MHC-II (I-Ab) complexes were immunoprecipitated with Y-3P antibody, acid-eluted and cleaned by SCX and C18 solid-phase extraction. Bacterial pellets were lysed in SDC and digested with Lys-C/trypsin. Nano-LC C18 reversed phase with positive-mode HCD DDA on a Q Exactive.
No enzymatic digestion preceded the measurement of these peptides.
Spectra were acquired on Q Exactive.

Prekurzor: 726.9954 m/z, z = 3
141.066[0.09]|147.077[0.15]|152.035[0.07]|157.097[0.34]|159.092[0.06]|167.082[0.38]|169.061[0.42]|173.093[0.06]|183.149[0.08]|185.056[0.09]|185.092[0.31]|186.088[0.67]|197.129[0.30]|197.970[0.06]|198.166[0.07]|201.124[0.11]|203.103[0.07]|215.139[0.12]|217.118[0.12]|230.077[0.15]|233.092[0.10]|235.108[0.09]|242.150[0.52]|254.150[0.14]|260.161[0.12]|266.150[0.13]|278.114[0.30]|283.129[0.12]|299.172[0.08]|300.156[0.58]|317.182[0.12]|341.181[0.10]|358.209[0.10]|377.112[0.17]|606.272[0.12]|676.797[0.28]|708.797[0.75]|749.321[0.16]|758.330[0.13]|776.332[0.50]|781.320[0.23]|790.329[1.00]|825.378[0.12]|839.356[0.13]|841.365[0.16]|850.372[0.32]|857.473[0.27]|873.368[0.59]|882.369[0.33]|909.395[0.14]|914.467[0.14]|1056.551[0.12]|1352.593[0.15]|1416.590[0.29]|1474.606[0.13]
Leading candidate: DNM[+15.9949]YKRSNEFDYPSVGQL
Est. probability: 0.90
Other contenders: none close
Monoisotopic mass: 2177.9688 Da
Mass error: -2.0 ppm
Explained intensity: 41%
Cleavages seen: 7 of 17
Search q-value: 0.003
Taxon: Mus musculus
Neutral mass: 2177.964 Da
Peak labels: 790.329: b12^2+, 708.797: b11^2+, 873.368: b14-H2O^2+, 300.156: y3-NH3, 242.150: y2-H2O, 882.369: b14^2+, 1416.590: b11, 781.320: b12-H2O^2+, 377.112: b3, 230.077: b2, 1352.593: b11-CH4SO, 317.182: y3, 260.161: y2, 341.181: internal PSVG, 299.172: y3-H2O